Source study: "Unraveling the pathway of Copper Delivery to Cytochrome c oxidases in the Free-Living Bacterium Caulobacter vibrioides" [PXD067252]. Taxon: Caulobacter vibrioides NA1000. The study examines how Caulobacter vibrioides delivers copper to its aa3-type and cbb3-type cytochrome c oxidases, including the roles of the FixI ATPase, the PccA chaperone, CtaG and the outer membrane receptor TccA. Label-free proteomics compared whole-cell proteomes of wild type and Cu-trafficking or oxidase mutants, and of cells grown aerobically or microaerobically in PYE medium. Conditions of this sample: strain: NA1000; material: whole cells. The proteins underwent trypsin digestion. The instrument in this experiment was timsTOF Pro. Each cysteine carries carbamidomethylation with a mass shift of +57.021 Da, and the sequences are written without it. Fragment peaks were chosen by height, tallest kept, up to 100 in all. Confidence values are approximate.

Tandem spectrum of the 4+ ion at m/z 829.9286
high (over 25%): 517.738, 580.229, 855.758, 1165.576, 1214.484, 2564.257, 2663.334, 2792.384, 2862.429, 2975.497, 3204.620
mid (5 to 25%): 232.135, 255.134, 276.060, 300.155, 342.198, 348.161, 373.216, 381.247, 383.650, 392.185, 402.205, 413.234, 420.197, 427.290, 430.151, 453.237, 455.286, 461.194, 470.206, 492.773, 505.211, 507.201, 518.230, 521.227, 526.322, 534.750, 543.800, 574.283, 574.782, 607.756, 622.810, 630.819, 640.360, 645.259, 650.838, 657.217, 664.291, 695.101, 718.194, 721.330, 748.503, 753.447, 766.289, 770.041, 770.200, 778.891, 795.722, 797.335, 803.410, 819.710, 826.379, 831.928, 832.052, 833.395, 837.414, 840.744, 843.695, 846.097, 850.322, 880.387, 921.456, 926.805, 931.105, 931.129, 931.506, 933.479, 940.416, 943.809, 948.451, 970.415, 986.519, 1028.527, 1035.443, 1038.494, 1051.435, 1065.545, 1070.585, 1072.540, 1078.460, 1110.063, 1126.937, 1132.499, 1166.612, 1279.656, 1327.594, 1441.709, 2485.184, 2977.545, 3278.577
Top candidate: LDLLAQVGVTPDRVDPADIDETPLRDETPR
How sure: 90%
PTMs: none; Calculated mass: 3315.6947 Da; Mass error: -2.8 ppm; Share of listed intensity explained: 32%; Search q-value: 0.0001; Protein's organism: Caulobacter vibrioides
Ion assignments: 373.216 y3+ +TPR; 1441.709 y12+; 778.891 y13++ +D; 803.410 y21+++; 2564.257 y23+ +GV; 2663.334 y24+ +V; 931.129 y25+++ +Q; 2862.429 y26+ +A; 2975.497 y27+ +L; 342.198 b3+ +LDL; 455.286 b4+ +L; 526.322 b5+ +A; 753.447 b7+ +QV; 986.519 b19-NH3++; 427.290 a4+; 300.155 ADI internal